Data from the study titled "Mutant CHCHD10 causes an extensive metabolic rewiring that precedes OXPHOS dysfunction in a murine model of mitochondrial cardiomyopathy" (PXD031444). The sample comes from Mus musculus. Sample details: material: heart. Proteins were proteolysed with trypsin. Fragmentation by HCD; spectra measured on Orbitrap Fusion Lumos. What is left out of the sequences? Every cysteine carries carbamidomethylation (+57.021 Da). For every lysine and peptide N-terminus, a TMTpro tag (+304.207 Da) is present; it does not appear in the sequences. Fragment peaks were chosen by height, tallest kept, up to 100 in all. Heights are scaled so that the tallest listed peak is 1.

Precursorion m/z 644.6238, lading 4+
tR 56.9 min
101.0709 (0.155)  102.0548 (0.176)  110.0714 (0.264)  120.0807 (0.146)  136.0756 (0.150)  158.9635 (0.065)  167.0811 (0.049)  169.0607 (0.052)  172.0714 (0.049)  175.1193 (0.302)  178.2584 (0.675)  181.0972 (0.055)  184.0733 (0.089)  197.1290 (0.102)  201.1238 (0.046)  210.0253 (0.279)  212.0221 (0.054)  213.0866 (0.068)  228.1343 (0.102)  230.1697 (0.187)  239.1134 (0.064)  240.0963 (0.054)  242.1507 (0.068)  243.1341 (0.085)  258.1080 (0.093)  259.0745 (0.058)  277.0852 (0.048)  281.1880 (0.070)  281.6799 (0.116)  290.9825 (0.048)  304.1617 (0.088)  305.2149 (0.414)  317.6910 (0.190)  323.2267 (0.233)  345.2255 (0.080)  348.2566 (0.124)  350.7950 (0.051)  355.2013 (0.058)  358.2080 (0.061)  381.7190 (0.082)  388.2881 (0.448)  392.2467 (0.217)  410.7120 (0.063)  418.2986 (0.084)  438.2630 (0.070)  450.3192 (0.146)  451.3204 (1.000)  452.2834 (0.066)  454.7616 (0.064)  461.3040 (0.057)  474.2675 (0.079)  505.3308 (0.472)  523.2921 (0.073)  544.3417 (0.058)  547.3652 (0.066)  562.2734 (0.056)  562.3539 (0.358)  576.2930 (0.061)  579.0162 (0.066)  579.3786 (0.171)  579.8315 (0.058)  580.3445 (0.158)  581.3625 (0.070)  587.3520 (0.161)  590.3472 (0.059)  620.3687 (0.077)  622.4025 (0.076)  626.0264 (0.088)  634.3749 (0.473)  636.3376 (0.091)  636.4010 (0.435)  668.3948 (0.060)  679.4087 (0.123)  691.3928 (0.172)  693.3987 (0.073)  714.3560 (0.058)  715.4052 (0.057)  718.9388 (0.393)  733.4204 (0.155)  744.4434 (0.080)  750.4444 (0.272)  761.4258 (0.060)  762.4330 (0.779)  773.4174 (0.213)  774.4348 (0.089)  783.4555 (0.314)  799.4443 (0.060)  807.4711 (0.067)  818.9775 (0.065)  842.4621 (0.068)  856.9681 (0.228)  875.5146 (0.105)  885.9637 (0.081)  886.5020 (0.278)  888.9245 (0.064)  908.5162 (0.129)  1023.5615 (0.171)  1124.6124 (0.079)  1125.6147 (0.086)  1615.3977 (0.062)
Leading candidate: SIEQLEKEM[Oxidation]LNGQK, very high
PTMs: oxidation on M9
Elemental formula: C93[13C]21H194N22[15N]6O35S
Error: +5.9 ppm
Explained intensity: 43%
Cleavages seen: 12 of 13
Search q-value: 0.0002
Observed mass: 2574.466 Da
Peak annotations: {"451.3204": "y1", "579.3786": "y2", "636.4010": "y3", "750.4444": "y4", "392.2467": "b1", "505.3308": "b2", "634.3749": "b3", "762.4330": "b4", "875.5146": "b5", "718.9388": "b7 2+", "783.4555": "b8 2+", "856.9681": "b9 2+", "562.3539": "y2-NH3", "281.6799": "y2-NH3 2+", "733.4204": "y4-NH3", "842.4621": "y9-NH3 2+", "691.3928": "internal EKE", "101.0709": "imm Q", "102.0548": "imm E", "305.2149": "intact tag"}